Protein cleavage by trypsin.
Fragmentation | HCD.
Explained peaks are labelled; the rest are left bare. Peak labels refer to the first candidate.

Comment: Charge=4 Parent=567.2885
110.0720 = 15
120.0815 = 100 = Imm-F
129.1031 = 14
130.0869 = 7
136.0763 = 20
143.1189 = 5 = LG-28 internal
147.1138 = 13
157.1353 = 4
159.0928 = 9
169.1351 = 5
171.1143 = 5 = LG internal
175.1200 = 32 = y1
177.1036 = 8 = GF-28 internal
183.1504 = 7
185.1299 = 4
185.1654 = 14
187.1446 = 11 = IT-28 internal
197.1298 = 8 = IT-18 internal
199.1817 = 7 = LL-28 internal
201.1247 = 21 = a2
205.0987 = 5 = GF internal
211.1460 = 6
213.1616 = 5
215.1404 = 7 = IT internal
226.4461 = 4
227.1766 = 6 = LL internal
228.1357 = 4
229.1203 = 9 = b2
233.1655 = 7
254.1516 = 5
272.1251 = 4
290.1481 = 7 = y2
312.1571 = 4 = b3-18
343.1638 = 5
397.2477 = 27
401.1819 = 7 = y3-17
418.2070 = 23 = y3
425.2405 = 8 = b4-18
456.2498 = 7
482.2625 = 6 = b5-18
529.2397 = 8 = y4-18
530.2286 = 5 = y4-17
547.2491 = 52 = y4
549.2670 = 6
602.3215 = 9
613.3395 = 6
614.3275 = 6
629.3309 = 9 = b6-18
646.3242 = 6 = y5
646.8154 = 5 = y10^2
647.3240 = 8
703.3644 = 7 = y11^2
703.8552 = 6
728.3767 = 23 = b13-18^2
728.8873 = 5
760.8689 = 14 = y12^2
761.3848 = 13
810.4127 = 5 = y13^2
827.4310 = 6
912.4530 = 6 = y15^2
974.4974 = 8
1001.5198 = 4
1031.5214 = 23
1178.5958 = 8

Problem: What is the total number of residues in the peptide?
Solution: 19 residues in total.

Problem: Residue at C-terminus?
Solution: Arginine, symbol R.

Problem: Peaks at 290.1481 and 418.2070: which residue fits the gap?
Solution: The peaks are 128.0589 apart, matching glutamine (Q) with residue mass 128.0586.

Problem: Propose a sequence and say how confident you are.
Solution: DITLGFVDLLRDDFVEQDR - almost certain

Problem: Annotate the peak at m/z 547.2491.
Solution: m/z 547.2491, ion y4, the last 4 residues (EQDR), charge 1+.

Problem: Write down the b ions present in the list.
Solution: b2.

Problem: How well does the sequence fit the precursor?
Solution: Taking 567.2892 as the calculated m/z, the error equals -1.2 ppm.

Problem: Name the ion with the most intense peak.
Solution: At m/z 120.0815 the ion is Imm-F, which denotes the immonium ion of phenylalanine.